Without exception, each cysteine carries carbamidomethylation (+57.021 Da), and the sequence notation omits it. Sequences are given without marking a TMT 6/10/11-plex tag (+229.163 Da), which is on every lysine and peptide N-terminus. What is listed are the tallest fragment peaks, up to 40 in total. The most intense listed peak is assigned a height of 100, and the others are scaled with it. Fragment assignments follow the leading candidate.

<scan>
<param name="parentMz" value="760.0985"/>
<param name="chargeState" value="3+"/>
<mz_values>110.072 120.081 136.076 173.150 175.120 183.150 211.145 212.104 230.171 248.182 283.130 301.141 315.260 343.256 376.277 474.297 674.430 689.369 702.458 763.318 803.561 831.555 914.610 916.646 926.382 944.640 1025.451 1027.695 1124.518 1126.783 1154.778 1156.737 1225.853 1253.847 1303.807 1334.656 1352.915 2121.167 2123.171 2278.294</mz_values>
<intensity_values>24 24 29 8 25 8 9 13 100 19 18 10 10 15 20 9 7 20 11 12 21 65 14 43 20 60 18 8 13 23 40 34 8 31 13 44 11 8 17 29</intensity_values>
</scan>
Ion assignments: 136.076: immonium Y, 175.120: y1, 183.150: int. IP-CO, 211.145: int. IP, 230.171: intact tag, 315.260: a1, 343.256: b1, 474.297: b2, 763.318: y6, 803.561: a3, 831.555: b3, 916.646: a4, 926.382: y7, 944.640: b4, 1025.451: y8, 1124.518: y9, 1126.783: a6, 1154.778: b6, 1225.853: a7, 1253.847: b7, 1334.656: y11, 1352.915: b8, 2278.294: precursor
Candidate peptides:
#1 LMKIPLVVYGCQNER [0.99]
Modified residues: only the fixed ones
Error: -0.3 ppm
Share of listed intensity explained: 71%
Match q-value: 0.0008
Protein match: tRNA-specific adenosine deaminase 2 (ADAT2, Q7Z6V5)
Protein's organism: Homo sapiens
Neutral mass: 2277.274 Da

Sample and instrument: Origin (species): Homo sapiens. Digest: trypsin. Measured on Q Exactive HF-X. Multiply charged fragments may be listed at their singly charged m/z, since the data were charge-deconvoluted.